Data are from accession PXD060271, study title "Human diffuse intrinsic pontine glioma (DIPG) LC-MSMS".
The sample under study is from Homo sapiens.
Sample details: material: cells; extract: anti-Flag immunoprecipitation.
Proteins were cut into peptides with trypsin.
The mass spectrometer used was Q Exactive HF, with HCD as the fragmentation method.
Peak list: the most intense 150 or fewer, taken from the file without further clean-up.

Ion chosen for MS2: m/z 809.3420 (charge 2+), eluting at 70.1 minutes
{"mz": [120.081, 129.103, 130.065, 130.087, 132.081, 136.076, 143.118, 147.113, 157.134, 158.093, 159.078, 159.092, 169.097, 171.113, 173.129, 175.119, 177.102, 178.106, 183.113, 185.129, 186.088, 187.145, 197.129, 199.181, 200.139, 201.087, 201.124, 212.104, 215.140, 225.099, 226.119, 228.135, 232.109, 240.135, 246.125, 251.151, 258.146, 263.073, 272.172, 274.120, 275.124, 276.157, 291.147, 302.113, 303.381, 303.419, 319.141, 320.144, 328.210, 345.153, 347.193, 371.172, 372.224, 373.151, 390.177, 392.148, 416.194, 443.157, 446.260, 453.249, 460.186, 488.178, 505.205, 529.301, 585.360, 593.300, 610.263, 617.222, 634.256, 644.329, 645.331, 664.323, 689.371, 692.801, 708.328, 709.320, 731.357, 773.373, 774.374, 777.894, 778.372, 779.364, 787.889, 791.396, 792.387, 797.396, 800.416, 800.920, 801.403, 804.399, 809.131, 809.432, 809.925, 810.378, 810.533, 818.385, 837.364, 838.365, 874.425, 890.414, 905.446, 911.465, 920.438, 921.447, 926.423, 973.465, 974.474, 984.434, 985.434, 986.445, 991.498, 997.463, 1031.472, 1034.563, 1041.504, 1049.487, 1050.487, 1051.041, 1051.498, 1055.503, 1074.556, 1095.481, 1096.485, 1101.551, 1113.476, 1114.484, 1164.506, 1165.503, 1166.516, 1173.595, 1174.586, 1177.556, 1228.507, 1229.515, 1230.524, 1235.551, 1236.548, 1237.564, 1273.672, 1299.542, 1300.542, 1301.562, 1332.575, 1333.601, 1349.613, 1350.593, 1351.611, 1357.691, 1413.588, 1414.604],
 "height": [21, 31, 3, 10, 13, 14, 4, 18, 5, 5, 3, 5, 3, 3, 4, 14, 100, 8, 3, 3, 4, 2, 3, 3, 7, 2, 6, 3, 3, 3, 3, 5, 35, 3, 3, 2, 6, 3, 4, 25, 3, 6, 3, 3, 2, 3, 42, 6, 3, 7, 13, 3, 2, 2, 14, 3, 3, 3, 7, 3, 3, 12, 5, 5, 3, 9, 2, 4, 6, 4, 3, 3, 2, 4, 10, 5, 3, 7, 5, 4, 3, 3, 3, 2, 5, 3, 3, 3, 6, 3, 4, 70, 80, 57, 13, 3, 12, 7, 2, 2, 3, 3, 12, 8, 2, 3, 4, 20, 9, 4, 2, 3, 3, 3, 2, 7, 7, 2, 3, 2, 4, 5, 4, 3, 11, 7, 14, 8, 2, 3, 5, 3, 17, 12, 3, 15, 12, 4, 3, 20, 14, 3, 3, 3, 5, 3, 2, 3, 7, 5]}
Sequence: [+57.0215]-FNADEFEDM[+15.9949]VAEK
ID confidence: 80%
Competing matches: other, probability 20%
Explained peaks:
147.11  y1 +K
276.16  y2 +E
347.19  y3 +A
446.26  y4 +V
593.30  y5 +M[+15.9949]
708.33  y6 +D
837.36  y7 +E
984.43  y8 +F
1113.48  y9 +E
1228.51  y10 +D
1299.54  y11 +A
1413.59  y12 +N
319.14  b2 +[+57.0215]-FN
390.18  b3 +A
505.21  b4 +D
634.26  b5 +E
129.10  y1-H2O
130.09  y1-NH3
258.15  y2-H2O
529.30  y5-CH4SO
644.33  y6-CH4SO
773.37  y7-CH4SO
920.44  y8-CH4SO
1049.49  y9-CH4SO
1095.48  y9-H2O
1164.51  y10-CH4SO
1235.55  y11-CH4SO
302.11  b2-NH3
373.15  b3-NH3
488.18  b4-NH3
617.22  b5-NH3
177.10  a1
291.15  a2
143.12  int. VA-CO
158.09  int. NA-CO
171.11  int. VA
186.09  int. NA
201.09  int. AE
263.07  int. DM[+15.9949]
392.15  int. DEF
120.08  immonium F
178.11  a1 isotope
320.14  b2 isotope
645.33  y6-CH4SO isotope
774.37  y7-CH4SO isotope
838.37  y7 isotope
921.45  y8-CH4SO isotope
985.43  y8 isotope
986.45  y8 2nd isotope
1050.49  y9-CH4SO isotope
1051.50  y9-CH4SO 2nd isotope
1096.49  y9-H2O isotope
1114.48  y9 isotope
1165.50  y10-CH4SO isotope
1166.52  y10-CH4SO 2nd isotope
1229.52  y10 isotope
1230.52  y10 2nd isotope
1236.55  y11-CH4SO isotope
1300.54  y11 isotope